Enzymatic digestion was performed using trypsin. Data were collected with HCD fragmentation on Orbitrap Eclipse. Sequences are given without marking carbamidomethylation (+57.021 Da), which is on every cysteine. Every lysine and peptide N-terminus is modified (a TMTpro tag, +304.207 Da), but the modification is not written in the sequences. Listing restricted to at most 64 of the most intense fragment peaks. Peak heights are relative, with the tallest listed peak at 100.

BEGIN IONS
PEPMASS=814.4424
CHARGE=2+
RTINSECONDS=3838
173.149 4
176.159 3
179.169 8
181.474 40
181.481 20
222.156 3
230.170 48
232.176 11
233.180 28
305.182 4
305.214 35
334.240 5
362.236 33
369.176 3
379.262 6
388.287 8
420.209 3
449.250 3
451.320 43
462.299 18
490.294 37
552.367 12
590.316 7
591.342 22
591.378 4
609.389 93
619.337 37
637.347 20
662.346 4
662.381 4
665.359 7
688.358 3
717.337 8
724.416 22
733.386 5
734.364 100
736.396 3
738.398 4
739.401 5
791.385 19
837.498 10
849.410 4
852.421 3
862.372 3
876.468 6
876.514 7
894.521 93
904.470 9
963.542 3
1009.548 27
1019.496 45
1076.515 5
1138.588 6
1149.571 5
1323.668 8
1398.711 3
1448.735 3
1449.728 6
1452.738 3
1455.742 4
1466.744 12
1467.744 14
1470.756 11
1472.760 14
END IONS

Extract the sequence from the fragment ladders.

The precursor appears at m/z 814.4424 with charge 2+; its neutral mass is 1626.870 Da.

y ladder as read from the C-terminus, with water plus a proton (19.018) as the base:
y1 451.320: +432.302 = K(+304.21)
y2 552.367: +101.047 = T
y3 609.389: +57.022 = G
y4 724.416: +115.027 = D
y5 837.498: +113.082 = L/I
y6 894.521: +57.023 = G
y7 1009.548: +115.027 = possibly D
y8 1138.588: +129.040 = E
How far from the last y ion to MH+? 489.29 = tentatively A + N, or G + Q, after taking off the terminal +304.21, order unknown

b ladder, read from the N-terminal end, beginning with a proton (1.007):
b1 362.236: +361.229 = G with the terminal +304.21
b2 490.294: +128.058 = Q
b3 619.337: +129.043 = E
b4 734.364: +115.027 = possibly D
b5 791.385: +57.021 = G
b6 904.470: +113.085 = L/I
b7 1019.496: +115.026 = D
b8 1076.515: +57.019 = G
Delta (MH+ - H2O - last b): 533.35 = tentatively K(+304.21) + T, order unknown

Combined: GQE(115.027 Da)GLDGTK. These steps give only the mass of each gap. Read L as L or I.

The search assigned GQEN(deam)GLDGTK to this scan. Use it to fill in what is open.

115.027 Da is N(deam), whose residues add up to 115.027.
Calculated mass 1626.871 Da; observed 1626.870 Da.

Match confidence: secure
What each peak is: tag ion 305.214 | a1 334.240 | b1 362.236 | y1 451.320 | a2 462.299 | b2 490.294 | y2 552.367 | a3 591.342 | y3-H2O 591.378 | y3 609.389 | b3 619.337 | b4-NH3 717.337 | y4 724.416 | b4 734.364 | b5 791.385 | y5 837.498 | a6 876.468 | y6-H2O 876.514 | y6 894.521 | b6 904.470 | y7 1009.548 | b7 1019.496 | b8 1076.515 | y8 1138.588